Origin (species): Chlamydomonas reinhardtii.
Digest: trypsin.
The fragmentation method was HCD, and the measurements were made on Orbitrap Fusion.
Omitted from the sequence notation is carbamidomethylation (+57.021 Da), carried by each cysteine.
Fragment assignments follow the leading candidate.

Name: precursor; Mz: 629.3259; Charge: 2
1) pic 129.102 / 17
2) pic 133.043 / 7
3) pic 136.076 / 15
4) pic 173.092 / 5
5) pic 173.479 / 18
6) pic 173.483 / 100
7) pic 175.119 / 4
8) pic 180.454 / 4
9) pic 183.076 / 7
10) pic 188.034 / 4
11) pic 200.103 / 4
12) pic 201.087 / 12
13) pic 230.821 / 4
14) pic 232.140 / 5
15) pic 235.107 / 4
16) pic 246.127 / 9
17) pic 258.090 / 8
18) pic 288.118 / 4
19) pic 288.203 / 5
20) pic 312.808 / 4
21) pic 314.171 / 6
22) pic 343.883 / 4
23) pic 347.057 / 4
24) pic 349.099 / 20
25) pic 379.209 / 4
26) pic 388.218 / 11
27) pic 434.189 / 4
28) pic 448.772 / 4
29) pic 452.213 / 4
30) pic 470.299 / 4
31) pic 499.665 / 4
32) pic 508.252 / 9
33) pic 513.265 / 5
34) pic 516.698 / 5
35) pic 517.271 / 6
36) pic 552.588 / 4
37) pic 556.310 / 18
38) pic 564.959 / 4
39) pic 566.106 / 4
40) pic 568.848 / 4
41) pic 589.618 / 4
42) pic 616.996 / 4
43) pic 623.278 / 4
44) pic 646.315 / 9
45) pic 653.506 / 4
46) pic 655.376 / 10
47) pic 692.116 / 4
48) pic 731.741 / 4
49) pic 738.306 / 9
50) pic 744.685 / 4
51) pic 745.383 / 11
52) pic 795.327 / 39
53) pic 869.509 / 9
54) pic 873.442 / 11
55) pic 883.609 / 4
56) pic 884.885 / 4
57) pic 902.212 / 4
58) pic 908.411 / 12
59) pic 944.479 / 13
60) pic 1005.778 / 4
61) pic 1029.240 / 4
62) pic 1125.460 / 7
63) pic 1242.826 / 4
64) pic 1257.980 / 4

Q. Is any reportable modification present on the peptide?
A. No reportable modification.

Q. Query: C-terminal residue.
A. That is arginine (R).

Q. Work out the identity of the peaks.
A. 173.092 a2 | 175.119 y1 | 183.076 b2-H2O | 201.087 b2 | 288.203 y2 | 314.171 b3 | 513.265 b5 | 517.271 y4 | 646.315 y5 | 745.383 y6 | 873.442 y7 | 944.479 y8

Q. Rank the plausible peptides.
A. EAIAQVEDNIR (0.99)